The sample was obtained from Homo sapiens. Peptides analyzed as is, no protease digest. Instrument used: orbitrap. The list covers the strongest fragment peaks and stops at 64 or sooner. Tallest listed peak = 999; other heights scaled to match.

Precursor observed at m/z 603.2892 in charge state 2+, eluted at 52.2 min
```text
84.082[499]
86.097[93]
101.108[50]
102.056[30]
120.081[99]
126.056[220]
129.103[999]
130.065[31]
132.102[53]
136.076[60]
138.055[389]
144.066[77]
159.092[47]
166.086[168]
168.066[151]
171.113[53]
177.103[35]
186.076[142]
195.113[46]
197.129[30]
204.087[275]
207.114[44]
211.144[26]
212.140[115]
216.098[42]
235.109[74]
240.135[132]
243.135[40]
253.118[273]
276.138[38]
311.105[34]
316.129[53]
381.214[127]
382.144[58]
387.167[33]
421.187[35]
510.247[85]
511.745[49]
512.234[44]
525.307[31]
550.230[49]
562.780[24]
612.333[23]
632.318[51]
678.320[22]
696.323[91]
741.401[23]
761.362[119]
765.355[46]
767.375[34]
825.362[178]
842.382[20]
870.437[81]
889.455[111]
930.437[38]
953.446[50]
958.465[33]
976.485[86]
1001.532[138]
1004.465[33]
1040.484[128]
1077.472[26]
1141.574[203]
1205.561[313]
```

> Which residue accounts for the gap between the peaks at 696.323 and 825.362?
The match is glutamate (E): gap 129.039, residue mass 129.043.

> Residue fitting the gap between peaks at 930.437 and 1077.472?
Gap of 147.035 observed, consistent with residue mass 147.035 for methionine (M) with oxidation.

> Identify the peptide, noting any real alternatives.
KM[+15.9949]YAWEKSF
Posterior probability: 0.99

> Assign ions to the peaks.
imm. K-NH3 84.08, a1 101.11, imm. E 102.06, imm. F 120.08, imm. Y 136.08, imm. W 159.09, y1 166.09, b2-CH4SO 212.14, y2-H2O 235.11, y2 253.12, b2 276.14, y3 381.21, internal-M[+15.9949]YA 382.14, internal-AWE 387.17, b3-H2O 421.19, b8-H2O^2 511.75, b8-NH3^2 512.23, internal-YAWE 550.23, b5-CH4SO 632.32, b5 696.32, b6-CH4SO 761.36, y6 767.38, b6 825.36, b7-CH4SO 889.46, y7 930.44, b8-CH4SO 976.49, b8 1040.48, y8 1077.47, p 1205.56

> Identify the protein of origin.
ATP-binding cassette sub-family C member 4 (ABCC4, O15439), residues 287 to 295 (not unique: other genes encoding it, 1).

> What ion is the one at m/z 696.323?
The ion b5 gives the peak at m/z 696.323; it corresponds to the first 5 residues (KMYAW), charge 1+.